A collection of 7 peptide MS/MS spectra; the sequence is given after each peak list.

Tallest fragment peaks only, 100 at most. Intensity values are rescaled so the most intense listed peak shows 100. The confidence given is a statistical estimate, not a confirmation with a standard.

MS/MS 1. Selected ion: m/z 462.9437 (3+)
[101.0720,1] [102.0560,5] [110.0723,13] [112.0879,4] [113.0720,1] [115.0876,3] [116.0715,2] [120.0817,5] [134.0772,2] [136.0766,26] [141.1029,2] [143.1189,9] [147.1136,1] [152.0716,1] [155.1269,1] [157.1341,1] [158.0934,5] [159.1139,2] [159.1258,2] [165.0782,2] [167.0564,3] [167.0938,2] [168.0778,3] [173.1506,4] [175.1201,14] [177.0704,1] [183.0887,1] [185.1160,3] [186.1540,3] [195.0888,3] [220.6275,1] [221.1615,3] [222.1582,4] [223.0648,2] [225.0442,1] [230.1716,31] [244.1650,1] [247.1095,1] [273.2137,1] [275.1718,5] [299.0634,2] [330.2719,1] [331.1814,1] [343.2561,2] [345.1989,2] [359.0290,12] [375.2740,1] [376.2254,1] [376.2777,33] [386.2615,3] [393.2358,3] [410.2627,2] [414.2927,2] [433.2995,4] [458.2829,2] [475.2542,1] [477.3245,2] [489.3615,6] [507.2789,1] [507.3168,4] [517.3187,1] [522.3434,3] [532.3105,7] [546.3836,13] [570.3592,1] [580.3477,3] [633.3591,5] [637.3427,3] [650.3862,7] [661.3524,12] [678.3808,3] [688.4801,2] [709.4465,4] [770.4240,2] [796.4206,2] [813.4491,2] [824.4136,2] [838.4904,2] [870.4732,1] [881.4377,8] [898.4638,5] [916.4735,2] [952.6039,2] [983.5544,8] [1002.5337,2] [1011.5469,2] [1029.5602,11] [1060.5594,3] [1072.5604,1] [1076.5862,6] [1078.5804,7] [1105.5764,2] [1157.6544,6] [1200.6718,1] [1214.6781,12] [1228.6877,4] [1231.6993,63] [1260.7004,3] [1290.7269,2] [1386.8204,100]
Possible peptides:
1) [TMT6plex]-YREYGIK[TMT6plex] (99%)
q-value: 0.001
Order not shown by the fragments: none
What each peak is: [(102.0560, "E immonium"), (112.0879, "R-NH3 immonium"), (136.0766, "Y immonium"), (230.1716, "cleaved tag"), (275.1718, "b2(2+)"), (331.1814, "b3-NH3(2+)"), (376.2777, "y1"), (393.2358, "b1"), (489.3615, "y2"), (532.3105, "b2-NH3"), (546.3836, "y3"), (650.3862, "a3"), (661.3524, "b3-NH3"), (678.3808, "b3"), (709.4465, "y4"), (824.4136, "b4-NH3"), (838.4904, "y5"), (870.4732, "a5"), (881.4377, "b5-NH3"), (898.4638, "b5"), (983.5544, "a6"), (1011.5469, "b6"), (1386.8204, "parent")]

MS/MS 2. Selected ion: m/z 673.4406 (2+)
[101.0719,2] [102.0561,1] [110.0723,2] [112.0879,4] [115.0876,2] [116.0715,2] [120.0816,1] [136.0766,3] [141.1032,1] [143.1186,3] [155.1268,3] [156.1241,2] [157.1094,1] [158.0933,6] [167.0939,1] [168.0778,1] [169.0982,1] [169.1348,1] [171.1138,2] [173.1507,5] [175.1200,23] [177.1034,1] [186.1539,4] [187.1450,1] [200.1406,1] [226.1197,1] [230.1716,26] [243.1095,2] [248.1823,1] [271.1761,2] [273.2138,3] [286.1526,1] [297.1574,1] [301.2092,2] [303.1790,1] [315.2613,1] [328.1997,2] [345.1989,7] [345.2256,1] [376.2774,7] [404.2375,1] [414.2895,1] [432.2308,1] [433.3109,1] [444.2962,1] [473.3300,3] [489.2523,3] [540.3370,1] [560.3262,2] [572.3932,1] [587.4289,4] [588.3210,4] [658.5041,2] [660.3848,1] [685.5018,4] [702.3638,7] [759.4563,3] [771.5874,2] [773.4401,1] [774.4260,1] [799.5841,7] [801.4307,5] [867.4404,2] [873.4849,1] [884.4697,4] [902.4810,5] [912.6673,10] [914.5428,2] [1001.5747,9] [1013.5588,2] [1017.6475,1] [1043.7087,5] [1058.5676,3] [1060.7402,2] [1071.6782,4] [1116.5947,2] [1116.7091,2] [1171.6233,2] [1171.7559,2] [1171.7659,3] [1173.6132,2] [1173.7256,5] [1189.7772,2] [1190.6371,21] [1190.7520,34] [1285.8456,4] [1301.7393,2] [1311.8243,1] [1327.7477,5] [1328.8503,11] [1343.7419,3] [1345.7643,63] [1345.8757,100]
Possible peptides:
1) [TMT6plex]-K[TMT6plex]VILMQR (90%)
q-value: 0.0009
Order not shown by the fragments: none
What each peak is: [(101.0719, "Q immonium"), (112.0879, "R-NH3 immonium"), (157.1094, "y1-H2O"), (158.0933, "y1-NH3"), (175.1200, "y1"), (230.1716, "cleaved tag"), (286.1526, "y2-NH3"), (303.1790, "y2"), (587.4289, "b1"), (658.5041, "a2"), (660.3848, "y5"), (759.4563, "y6"), (771.5874, "a3"), (799.5841, "b3"), (912.6673, "b4"), (1043.7087, "b5"), (1171.7659, "b6"), (1345.8757, "parent")]

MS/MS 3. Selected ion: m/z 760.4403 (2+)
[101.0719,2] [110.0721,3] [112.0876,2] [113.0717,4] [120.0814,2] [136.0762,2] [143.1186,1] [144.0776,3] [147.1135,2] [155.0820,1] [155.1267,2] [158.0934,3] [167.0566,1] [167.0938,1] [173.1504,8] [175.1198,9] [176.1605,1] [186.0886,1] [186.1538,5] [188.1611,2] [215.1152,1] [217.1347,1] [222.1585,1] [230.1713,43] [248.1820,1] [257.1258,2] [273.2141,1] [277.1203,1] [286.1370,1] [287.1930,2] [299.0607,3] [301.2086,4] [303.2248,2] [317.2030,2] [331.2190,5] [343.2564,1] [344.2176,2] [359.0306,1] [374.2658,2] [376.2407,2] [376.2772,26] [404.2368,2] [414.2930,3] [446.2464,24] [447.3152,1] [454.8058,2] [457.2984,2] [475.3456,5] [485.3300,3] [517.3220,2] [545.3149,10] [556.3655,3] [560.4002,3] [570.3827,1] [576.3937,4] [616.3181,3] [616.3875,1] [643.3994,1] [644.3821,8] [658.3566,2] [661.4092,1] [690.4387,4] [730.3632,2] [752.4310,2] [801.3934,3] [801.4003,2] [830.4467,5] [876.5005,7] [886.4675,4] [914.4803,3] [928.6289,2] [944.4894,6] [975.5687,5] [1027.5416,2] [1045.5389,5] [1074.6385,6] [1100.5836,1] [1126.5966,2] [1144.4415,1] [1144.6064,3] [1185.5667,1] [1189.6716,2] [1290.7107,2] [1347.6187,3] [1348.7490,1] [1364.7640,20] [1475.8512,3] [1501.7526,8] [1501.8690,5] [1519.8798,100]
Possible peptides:
1) [TMT6plex]-TDVVDANTVK[TMT6plex] (99%)
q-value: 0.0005
Order not shown by the fragments: D5-A6
What each peak is: [(230.1713, "cleaved tag"), (303.2248, "a1"), (331.2190, "b1"), (376.2772, "y1"), (446.2464, "b2"), (475.3456, "y2"), (517.3220, "a3"), (545.3149, "b3"), (576.3937, "y3"), (616.3875, "a4"), (644.3821, "b4"), (690.4387, "y4"), (830.4467, "b6"), (876.5005, "y6"), (944.4894, "b7"), (975.5687, "y7"), (1045.5389, "b8"), (1074.6385, "y8"), (1126.5966, "b9-H2O"), (1144.6064, "b9"), (1189.6716, "y9"), (1519.8798, "parent")]

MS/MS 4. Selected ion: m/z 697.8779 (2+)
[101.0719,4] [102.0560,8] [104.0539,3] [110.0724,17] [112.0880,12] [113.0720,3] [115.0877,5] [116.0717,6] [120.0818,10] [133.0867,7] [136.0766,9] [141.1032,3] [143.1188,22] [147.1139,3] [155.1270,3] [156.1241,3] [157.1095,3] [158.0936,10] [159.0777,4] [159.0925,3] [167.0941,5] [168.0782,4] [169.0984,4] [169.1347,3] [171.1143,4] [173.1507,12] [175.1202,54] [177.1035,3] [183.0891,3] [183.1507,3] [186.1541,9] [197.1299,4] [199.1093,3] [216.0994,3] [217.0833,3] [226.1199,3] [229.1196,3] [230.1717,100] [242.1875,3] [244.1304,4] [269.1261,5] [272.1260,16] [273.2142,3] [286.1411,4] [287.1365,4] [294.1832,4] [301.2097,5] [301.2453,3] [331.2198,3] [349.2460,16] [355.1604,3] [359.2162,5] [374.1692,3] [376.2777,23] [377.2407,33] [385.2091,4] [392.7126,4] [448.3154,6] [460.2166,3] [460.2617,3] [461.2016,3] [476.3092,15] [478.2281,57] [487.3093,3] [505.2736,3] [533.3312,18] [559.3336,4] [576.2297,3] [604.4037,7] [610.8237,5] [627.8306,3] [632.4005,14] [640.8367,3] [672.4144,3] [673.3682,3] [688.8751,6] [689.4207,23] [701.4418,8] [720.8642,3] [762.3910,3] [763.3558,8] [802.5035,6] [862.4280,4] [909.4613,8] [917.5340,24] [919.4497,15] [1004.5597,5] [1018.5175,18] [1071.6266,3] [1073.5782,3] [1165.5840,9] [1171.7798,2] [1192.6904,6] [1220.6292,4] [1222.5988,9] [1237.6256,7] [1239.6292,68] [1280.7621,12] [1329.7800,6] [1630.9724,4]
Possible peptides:
1) [TMT6plex]-FVGVGLDSSER (99%)
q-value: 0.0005
Order not shown by the fragments: S9-E10
What each peak is: [(102.0560, "E immonium"), (112.0880, "R-NH3 immonium"), (120.0818, "F immonium"), (157.1095, "y1-H2O"), (158.0936, "y1-NH3"), (175.1202, "y1"), (230.1717, "cleaved tag"), (286.1411, "internal GLD"), (287.1365, "y2-NH3"), (349.2460, "a1"), (374.1692, "y3-NH3"), (377.2407, "b1"), (385.2091, "internal VGLD"), (448.3154, "a2"), (460.2166, "y4-H2O"), (461.2016, "y4-NH3"), (476.3092, "b2"), (478.2281, "y4"), (533.3312, "b3"), (576.2297, "y5-NH3"), (604.4037, "a4"), (632.4005, "b4"), (688.8751, "parent-H2O(2+)"), (689.4207, "b5"), (763.3558, "y7"), (802.5035, "b6"), (862.4280, "y8"), (917.5340, "b7"), (919.4497, "y9"), (1004.5597, "b8"), (1018.5175, "y10"), (1073.5782, "b9-H2O"), (1220.6292, "b10")]

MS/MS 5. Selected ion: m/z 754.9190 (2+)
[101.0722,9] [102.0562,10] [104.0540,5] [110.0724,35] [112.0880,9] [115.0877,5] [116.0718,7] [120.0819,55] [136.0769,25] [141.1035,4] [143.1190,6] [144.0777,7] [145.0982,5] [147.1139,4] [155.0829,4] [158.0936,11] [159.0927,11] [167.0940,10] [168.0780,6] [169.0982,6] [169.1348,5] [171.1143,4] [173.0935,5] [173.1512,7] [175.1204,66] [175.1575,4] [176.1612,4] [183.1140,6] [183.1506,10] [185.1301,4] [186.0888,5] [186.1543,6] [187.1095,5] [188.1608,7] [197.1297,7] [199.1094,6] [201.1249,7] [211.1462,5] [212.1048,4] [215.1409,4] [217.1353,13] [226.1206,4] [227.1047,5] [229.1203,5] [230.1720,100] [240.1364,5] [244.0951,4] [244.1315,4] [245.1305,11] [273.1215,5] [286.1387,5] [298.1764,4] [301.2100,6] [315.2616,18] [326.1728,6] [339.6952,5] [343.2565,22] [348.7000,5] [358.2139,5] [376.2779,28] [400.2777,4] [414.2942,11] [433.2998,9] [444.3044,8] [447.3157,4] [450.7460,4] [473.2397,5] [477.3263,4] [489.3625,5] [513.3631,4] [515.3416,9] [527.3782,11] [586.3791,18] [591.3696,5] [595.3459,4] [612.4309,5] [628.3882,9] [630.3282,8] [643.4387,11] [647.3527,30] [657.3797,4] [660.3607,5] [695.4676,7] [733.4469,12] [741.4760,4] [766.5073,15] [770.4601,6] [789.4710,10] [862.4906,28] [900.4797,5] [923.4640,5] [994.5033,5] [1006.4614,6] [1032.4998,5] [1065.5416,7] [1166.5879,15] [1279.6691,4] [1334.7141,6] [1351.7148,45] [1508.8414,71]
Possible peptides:
1) [TMT6plex]-LTAAFEPFLDR (99%)
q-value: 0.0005
Order not shown by the fragments: P7-D10
What each peak is: [(102.0562, "E immonium"), (112.0880, "R-NH3 immonium"), (120.0819, "F immonium"), (158.0936, "y1-NH3"), (175.1204, "y1"), (226.1206, "internal TAA-H2O"), (230.1720, "cleaved tag"), (244.1315, "internal TAA"), (273.1215, "y2-NH3"), (315.2616, "a1"), (343.2565, "b1"), (358.2139, "internal PFL"), (444.3044, "b2"), (473.2397, "internal PFLD"), (515.3416, "b3"), (586.3791, "b4"), (630.3282, "y5-NH3"), (647.3527, "y5"), (733.4469, "b5"), (862.4906, "b6"), (923.4640, "y7"), (994.5033, "y8"), (1065.5416, "y9"), (1166.5879, "y10"), (1334.7141, "b10"), (1508.8414, "parent")]

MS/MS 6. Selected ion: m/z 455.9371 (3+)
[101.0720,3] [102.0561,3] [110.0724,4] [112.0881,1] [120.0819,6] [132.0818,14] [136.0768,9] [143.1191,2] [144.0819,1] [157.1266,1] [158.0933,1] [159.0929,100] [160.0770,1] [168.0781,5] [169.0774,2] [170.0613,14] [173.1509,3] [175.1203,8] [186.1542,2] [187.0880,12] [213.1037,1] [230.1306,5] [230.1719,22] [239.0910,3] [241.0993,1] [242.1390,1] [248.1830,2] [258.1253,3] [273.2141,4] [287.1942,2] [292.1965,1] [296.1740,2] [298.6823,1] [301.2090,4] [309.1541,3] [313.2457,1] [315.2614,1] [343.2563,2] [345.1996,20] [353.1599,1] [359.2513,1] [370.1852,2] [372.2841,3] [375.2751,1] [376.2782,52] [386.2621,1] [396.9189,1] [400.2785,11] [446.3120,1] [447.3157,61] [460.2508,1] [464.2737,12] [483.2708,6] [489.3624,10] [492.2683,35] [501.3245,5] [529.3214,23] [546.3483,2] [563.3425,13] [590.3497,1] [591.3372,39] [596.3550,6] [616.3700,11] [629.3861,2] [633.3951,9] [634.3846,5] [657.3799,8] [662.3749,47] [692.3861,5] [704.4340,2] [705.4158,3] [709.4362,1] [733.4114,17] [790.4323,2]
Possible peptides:
1) [TMT6plex]-DFVAAWAK[TMT6plex] (99%)
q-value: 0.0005
Order not shown by the fragments: none
What each peak is: [(120.0819, "F immonium"), (159.0929, "W immonium"), (230.1306, "internal AW-CO"), (230.1719, "cleaved tag"), (258.1253, "internal AW"), (345.1996, "b1"), (359.2513, "y1-NH3"), (376.2782, "y1"), (447.3157, "y2"), (464.2737, "a2"), (492.2683, "b2"), (563.3425, "a3"), (591.3372, "b3"), (616.3700, "y3-NH3"), (633.3951, "y3"), (634.3846, "a4"), (662.3749, "b4"), (704.4340, "y4"), (705.4158, "a5"), (733.4114, "b5")]

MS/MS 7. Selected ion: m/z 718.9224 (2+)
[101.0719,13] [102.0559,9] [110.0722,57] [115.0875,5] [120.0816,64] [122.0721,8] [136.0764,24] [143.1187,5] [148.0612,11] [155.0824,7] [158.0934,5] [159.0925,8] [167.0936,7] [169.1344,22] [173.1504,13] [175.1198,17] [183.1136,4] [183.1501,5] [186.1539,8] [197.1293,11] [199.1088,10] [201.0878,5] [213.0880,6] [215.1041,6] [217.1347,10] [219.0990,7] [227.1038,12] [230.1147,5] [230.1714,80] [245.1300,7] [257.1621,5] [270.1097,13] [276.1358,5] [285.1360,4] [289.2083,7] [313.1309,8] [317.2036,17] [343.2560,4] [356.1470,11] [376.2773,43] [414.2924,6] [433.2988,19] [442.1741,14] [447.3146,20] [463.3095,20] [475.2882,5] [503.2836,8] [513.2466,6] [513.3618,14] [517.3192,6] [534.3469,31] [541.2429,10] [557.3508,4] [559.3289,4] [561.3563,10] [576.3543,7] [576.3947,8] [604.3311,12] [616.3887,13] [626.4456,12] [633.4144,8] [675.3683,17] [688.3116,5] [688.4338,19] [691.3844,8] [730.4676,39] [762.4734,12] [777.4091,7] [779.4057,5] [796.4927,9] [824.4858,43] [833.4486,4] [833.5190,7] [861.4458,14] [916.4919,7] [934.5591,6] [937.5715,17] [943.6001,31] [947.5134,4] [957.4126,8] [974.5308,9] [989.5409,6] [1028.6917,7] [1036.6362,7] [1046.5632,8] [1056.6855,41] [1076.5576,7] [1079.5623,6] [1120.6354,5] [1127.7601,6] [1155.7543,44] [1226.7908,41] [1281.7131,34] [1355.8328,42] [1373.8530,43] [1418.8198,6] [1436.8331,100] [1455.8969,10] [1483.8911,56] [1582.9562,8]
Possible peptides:
1) [TMT6plex]-SWTAWISK[TMT6plex] (90%)
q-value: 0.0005
Order not shown by the fragments: none
What each peak is: [(159.0925, "W immonium"), (230.1714, "cleaved tag"), (289.2083, "a1"), (317.2036, "b1"), (376.2773, "y1"), (463.3095, "y2"), (475.2882, "a2"), (503.2836, "b2"), (576.3947, "y3"), (604.3311, "b3"), (675.3683, "b4"), (762.4734, "y4"), (833.4486, "a5"), (833.5190, "y5"), (861.4458, "b5"), (934.5591, "y6"), (974.5308, "b6"), (1120.6354, "y7"), (1436.8331, "parent")]

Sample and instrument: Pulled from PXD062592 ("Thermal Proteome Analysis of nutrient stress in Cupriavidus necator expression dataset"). Organism(s): Cupriavidus necator H16. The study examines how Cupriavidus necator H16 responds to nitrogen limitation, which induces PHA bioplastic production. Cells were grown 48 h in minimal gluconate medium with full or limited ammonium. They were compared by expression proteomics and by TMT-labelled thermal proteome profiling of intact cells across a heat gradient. Digestion: trypsin. Acquisition instrument: Q Exactive. Fragment peaks have been charge-reduced to 1+ wherever their charge could be determined.